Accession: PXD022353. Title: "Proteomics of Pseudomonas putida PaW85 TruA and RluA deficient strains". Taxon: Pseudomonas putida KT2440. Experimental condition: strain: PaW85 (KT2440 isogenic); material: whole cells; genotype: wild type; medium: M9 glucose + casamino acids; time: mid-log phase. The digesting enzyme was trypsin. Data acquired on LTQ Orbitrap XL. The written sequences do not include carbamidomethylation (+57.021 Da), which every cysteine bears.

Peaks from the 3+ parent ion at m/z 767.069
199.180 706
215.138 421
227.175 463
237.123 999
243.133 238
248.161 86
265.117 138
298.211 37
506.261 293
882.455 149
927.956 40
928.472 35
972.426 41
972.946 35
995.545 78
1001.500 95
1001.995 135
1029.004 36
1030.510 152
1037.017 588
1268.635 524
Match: LLAFNASNHGVDLTNEELLTK
Match confidence: toss-up, 60%
Close rivals: none of these, toss-up, 40%
Measured neutral mass: 2298.185 Da
Annotated peaks:
y2+: 248.161
y17++: 927.956
y18++: 1001.500
y19++: 1037.017
b2+: 227.175
b3+: 298.211
a2+: 199.180
y18++ isotope: 1001.995